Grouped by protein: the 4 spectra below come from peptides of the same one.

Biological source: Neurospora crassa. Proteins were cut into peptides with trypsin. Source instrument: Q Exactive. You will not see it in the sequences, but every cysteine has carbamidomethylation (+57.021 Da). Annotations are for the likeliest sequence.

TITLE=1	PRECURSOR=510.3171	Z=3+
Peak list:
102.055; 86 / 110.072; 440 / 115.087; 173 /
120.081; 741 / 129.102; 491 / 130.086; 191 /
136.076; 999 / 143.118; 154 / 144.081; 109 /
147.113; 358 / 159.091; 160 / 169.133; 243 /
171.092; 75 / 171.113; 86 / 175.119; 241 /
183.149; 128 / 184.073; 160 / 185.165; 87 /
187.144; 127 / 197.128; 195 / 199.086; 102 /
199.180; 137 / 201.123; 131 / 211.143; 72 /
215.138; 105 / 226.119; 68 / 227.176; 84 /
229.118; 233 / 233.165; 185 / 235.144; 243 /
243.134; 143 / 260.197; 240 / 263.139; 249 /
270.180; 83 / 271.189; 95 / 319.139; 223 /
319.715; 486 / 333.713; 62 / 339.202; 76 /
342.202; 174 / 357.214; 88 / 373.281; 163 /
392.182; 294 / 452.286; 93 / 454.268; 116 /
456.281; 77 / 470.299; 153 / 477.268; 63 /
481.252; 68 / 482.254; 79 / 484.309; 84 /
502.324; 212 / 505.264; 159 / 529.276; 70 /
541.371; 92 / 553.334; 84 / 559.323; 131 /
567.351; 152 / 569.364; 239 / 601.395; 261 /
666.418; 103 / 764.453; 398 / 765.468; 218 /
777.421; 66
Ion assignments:
y(1): 147.113
y(2): 260.197
y(3): 373.281
y(3)^2: 187.144
y(4): 502.324
y(5): 601.395
y(6): 764.453
b(2): 229.118
b(3): 357.214
b(4): 470.299
b(5): 569.364
b(6): 666.418
b(6)^2: 333.713
y(1)-H2O: 129.102
y(1)-NH3: 130.086
y(4)-H2O: 484.309
b(3)-H2O: 339.202
b(4)-H2O: 452.286
a(2): 201.123
a(5): 541.371
internal-VEL: 342.202
internal-YVE: 392.182
internal-DKLV: 456.281
internal-YVEL: 505.264
Imm-E: 102.055
Imm-Y: 136.076
Peptide: LDKLVPVYVELLK
Probability correct: 0.99
Also possible: -

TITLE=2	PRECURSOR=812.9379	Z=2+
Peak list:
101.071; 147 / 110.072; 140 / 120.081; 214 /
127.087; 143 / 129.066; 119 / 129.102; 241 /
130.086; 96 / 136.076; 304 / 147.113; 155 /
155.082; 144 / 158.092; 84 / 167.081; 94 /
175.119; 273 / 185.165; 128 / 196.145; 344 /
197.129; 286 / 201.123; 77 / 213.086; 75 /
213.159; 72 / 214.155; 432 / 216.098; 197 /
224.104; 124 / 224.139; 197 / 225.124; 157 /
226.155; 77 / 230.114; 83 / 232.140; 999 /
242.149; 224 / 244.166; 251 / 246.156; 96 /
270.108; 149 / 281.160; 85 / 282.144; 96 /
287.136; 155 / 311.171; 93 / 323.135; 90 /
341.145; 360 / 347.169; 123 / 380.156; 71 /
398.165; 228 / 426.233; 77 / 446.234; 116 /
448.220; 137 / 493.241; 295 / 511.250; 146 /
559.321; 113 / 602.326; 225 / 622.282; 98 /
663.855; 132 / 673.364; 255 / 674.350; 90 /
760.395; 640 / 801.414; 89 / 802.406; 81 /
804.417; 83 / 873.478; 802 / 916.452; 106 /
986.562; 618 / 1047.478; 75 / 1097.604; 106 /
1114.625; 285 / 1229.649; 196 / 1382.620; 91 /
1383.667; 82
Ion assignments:
y(1): 175.119
y(2): 232.140
y(3): 347.169
y(4): 446.234
y(6): 602.326
y(7): 673.364
y(8): 760.395
y(9): 873.478
y(10): 986.562
y(11): 1114.625
y(12): 1229.649
y(13)^2: 663.855
b(2): 242.149
b(5): 511.250
y(1)-NH3: 158.092
y(11)-NH3: 1097.604
b(2)-H2O: 224.139
b(2)-NH3: 225.124
b(3)-H2O: 281.160
b(3)-NH3: 282.144
b(5)-H2O: 493.241
b(6)-NH3: 622.282
a(1): 101.071
a(2): 214.155
parent-NH3^2: 804.417
internal-GP-CO: 127.087
internal-AG: 129.066
internal-GP: 155.082
internal-LS: 201.123
internal-PN(+0.98): 213.086
internal-SAG: 216.098
internal-GPN(+0.98): 270.108
internal-PN(+0.98)Q: 341.145
internal-GPN(+0.98)Q: 398.165
Peptide: QLGPN(+0.98)QILSAGVVDGR
Probability correct: 0.98
Also possible: -

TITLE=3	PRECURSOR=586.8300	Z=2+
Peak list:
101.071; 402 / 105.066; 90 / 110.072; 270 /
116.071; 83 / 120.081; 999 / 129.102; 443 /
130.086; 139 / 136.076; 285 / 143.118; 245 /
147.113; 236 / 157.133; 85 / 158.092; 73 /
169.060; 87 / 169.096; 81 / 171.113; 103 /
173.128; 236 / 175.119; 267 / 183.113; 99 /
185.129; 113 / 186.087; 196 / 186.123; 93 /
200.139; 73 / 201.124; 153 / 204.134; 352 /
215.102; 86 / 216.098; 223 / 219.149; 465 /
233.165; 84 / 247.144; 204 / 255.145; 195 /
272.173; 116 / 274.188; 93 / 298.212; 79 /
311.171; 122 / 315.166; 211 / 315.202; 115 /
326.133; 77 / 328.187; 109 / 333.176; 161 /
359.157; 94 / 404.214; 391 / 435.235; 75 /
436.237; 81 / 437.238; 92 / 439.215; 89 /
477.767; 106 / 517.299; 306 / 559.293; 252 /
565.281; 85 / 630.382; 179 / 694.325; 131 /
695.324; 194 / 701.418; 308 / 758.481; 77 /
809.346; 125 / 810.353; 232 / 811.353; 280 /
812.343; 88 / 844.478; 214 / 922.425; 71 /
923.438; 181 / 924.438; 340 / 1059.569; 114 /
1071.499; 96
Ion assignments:
y(1): 147.113
y(2): 204.134
y(3): 333.176
y(4): 404.214
y(5): 517.299
y(6): 630.382
y(7): 701.418
y(8): 844.478
y(10): 1059.569
b(2): 201.124
y(1)-H2O: 129.102
y(1)-NH3: 130.086
y(2)-H2O: 186.123
y(3)-H2O: 315.166
y(9)-H2O^2: 477.767
b(2)-H2O: 183.113
b(3)-H2O: 311.171
a(2): 173.128
internal-ALL: 298.212
internal-E(+14.02)AL: 328.187
internal-SQE(+14.02): 359.157
Imm-Q: 101.071
Peptide: ISQE(+14.02)ALLAEGK
Probability correct: 0.90
Also possible: -

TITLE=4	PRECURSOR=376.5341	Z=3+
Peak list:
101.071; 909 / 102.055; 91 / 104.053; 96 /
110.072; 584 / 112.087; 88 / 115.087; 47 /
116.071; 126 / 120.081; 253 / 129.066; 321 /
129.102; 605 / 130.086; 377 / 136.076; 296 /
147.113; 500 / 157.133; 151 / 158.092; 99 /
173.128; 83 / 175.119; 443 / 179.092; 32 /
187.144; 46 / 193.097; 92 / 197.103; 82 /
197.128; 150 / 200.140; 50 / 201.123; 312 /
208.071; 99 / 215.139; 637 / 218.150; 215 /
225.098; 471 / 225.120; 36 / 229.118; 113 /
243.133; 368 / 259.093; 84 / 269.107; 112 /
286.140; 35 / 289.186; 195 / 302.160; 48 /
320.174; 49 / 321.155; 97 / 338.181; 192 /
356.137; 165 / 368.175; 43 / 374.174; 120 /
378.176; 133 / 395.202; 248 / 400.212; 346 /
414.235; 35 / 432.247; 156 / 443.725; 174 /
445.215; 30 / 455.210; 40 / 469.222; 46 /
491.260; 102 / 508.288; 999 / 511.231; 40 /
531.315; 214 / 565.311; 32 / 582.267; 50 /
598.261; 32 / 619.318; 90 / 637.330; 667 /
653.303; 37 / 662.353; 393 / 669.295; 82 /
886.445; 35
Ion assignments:
y(1): 147.113
y(2): 218.150
y(3): 289.186
y(4): 432.247
y(5): 531.315
y(6): 662.353
y(7)^2: 400.212
y(8): 886.445
y(8)^2: 443.725
b(2): 129.066
y(1)-H2O: 129.102
y(1)-NH3: 130.086
y(2)-H2O: 200.140
y(2)-NH3: 201.123
y(4)-H2O: 414.235
y(9)-H2O^2: 491.260
a(2): 101.071
internal-E(+14.02)AA: 286.140
internal-LSH-H2O: 320.174
internal-LSH: 338.181
internal-SHM: 356.137
internal-HMV: 368.175
internal-MVE(+14.02): 374.174
internal-MVE(+14.02)A: 445.215
internal-SHMV: 455.210
internal-LSHM: 469.222
internal-HMVE(+14.02): 511.231
Imm-M: 104.053
Imm-H: 110.072
Peptide: GALSHMVE(+14.02)AAK
Probability correct: 0.90
Also possible: -

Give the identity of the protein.
5-methyltetrahydropteroyltriglutamate--homocysteine S-methyltransferase (met-8, Q1K5P6).

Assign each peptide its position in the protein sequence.
ISQEALLAEGK (30-40), LDKLVPVYVELLK (184-196), QLGPNQILSAGVVDGR (284-299), GALSHMVEAAK (749-759).

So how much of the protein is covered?
Out of 769 residues, 51; that is 7%.